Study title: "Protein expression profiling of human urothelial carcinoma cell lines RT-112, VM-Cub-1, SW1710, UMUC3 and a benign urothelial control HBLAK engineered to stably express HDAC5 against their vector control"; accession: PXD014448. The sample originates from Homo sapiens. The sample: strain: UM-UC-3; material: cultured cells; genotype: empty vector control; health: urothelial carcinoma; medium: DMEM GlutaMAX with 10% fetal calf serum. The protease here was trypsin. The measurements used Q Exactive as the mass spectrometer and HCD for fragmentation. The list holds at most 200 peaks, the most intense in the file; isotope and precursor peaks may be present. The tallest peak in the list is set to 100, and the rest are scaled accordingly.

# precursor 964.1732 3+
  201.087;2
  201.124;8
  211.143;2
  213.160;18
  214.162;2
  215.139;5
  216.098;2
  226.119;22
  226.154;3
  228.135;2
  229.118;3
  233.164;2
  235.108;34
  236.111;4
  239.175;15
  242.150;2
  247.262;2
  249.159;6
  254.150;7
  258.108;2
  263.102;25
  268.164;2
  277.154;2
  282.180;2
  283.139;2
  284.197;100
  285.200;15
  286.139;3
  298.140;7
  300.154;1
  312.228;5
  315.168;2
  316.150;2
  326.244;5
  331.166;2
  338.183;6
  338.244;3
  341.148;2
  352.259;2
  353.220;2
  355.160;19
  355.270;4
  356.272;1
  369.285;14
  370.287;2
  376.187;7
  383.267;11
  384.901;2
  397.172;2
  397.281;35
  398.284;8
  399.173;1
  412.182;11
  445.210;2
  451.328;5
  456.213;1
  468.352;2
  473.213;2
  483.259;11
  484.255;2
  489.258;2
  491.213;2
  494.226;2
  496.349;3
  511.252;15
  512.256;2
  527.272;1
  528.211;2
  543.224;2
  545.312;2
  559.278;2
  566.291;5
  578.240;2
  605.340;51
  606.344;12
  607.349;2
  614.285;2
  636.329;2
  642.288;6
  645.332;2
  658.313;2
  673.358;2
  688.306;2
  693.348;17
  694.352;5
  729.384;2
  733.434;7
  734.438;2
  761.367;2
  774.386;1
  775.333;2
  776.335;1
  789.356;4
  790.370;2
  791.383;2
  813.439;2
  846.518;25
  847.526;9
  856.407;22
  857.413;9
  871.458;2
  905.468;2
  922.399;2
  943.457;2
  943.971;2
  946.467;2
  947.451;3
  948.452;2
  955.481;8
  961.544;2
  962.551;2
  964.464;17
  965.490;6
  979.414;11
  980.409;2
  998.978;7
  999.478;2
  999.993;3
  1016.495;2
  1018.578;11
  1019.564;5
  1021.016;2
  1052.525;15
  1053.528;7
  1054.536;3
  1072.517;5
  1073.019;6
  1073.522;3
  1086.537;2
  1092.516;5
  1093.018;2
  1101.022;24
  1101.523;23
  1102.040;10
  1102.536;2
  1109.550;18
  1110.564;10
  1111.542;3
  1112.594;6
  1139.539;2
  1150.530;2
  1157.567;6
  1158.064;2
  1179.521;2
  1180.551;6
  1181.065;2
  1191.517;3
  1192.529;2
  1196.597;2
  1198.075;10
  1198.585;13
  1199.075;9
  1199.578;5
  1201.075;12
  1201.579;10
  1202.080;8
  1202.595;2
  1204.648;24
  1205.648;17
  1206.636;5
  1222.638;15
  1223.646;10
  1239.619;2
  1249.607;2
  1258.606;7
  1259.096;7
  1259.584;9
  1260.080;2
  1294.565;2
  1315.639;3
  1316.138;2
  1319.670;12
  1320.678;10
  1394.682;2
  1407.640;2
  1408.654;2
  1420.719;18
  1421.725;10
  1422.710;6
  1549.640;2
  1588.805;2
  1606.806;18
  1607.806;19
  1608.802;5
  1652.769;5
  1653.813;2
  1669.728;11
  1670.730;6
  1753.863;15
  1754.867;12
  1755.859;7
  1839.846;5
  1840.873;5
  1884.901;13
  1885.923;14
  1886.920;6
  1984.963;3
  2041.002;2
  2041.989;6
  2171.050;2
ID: ALVLVPQEGVMFWTDWGDLKPGIYR
Assignment confidence: very strong, 99%
Elemental formula: C137H204N32O35S
Theoretical neutral mass: 2889.4888 Da
Matched intensity: 42%
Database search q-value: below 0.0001
Source protein: Sortilin-related receptor (SORL1, Q92673)
Protein's organism: Homo sapiens
Order taken from the database: A1-V3, P6-E8, G9-V10, P21-I23, Y24-R25
Assignments:
268.164 → internal-PGI
284.197 → b3
285.200 → b3 iso1
286.139 → internal-EGV
312.228 → internal-VLV
326.244 → internal-LVL
338.183 → y2
355.160 → internal-PQE
369.285 → a4
370.287 → a4 iso1
397.281 → b4
398.284 → b4 iso1
412.182 → internal-PQEG
468.352 → a5
496.349 → b5
511.252 → internal-PQEGV
512.256 → internal-PQEGV iso1
605.340 → y5
606.344 → y5 iso1
607.349 → y5 iso2
642.288 → internal-PQEGVM
733.434 → y6
734.438 → y6 iso1
846.518 → y7
847.526 → y7 iso1
961.544 → y8
962.551 → y8 iso1
1018.578 → y9
1198.075 → y20^2
1198.585 → y20^2 iso1
1204.648 → y10
1205.648 → y10 iso1
1319.670 → y11
1320.678 → y11 iso1
1420.719 → y12
1421.725 → y12 iso1
1588.805 → y13-H2O
1606.806 → y13
1607.806 → y13 iso1
1608.802 → y13 iso2
1753.863 → y14
1754.867 → y14 iso1
1755.859 → y14 iso2
1884.901 → y15
2041.002 → y17